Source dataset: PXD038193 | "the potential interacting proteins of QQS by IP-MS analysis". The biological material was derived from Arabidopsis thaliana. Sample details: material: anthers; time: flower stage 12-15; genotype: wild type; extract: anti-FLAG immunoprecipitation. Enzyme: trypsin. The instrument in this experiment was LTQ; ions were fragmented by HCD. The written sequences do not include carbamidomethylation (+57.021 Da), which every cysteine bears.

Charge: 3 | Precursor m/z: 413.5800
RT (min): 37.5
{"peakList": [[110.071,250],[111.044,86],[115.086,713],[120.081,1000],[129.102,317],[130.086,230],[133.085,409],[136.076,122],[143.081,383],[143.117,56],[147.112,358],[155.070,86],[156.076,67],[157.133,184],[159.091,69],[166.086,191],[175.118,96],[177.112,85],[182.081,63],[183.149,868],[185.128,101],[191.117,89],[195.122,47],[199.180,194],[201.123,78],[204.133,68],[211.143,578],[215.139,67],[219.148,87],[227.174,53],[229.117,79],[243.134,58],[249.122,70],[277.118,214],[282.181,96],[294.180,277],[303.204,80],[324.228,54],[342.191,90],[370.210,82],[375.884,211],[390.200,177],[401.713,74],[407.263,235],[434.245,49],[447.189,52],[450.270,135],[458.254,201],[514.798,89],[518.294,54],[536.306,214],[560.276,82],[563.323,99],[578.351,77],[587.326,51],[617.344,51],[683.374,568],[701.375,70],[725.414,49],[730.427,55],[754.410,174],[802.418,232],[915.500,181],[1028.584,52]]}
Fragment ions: immonium H (110.071) | immonium F (120.081) | y(1)-H2O (129.102) | y(1)-NH3 (130.086) | y(1) (147.112) | a(2) (183.149) | internal LL-CO (199.180) | b(2) (211.143) | internal LT (215.139) | internal LL (227.174) | y(3) (303.204) | b(3) (324.228) | y(10) 3+ (375.884) | y(7) 2+ (401.713) | y(4) (450.270) | y(8) 2+ (458.254) | y(9) 2+ (514.798) | y(10) 2+ (563.323) | y(5) (587.326) | y(6) (701.375) | y(7) (802.418) | y(8) (915.500) | y(9) (1028.584)
Best match: IPLLTNHFGVK
Chance of being right: 99%
Monoisotopic mass: 1237.7183 Da
Mass error: -0.1 ppm
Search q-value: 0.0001
Precursor neutral mass: 1237.718 Da
Order not shown by the fragments: G9-V10
Likely co-fragmented peptide: AAFELFK, 2+, precursor 413.23. Ions: b(2) (143.081) | y(2) (294.180) | y(3) (407.263) | y(4) (536.306) | y(5) (683.374) | y(6) (754.410)